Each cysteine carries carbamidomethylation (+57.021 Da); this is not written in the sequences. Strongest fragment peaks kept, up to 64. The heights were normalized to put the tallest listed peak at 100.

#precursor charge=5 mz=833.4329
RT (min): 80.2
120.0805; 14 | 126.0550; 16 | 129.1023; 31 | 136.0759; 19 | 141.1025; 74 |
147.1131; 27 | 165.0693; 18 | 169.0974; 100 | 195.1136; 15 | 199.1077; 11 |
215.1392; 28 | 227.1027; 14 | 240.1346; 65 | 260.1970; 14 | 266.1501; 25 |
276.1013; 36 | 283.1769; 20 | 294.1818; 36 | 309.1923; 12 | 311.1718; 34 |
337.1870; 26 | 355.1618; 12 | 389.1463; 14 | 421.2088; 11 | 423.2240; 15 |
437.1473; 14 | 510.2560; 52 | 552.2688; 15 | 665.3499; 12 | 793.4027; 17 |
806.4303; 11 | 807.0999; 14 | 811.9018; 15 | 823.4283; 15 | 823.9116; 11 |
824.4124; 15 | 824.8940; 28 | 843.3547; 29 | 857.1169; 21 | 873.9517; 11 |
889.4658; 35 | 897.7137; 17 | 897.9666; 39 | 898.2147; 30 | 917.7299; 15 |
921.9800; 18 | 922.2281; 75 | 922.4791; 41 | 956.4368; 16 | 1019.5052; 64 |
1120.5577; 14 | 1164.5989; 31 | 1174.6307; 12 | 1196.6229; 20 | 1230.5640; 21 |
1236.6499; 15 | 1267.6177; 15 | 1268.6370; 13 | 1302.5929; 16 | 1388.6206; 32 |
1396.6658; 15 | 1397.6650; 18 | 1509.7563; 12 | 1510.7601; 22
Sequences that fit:
* AAPAPAPPPEPERPKEVEFDASKIKIEFTPEQIEEFK picked at isotope +1 (fairly high, 90%)
Molecular formula: C191H293N45O59
Matched intensity: 36%
Source protein: Myosin light chain 3 (MYL3, P08590)
Position in protein: 19-55
Fragment assignments: Imm-F (120.0805); y1-H2O+ (129.1023); y1+ (147.1131); b3+ (240.1346); int PAP (266.1501); a4+ (283.1769); y2+ (294.1818); b4+ (311.1718); int APAP (337.1870); int PEQ (355.1618); int PPPE (421.2088); y3+ (423.2240); y8++ (510.2560); y4+ (552.2688); y5+ (665.3499); y6+ (793.4027); y8+ (1019.5052); y9+ (1120.5577); y10+ (1267.6177); y11+ (1396.6658); y11+ isotope (1397.6650); y12+ (1509.7563); y12+ isotope (1510.7601)

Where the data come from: The origin of the sample is Homo sapiens. Recorded for this sample: clinical group: histologically normal; time: fetal; material: heart; extract: basic reversed-phase peptide fractionation; method: basic reversed-phase fractionation, LTQ Orbitrap Elite; fraction: 03. The protein sample was treated with trypsin for digestion. Fragment ions were generated by HCD.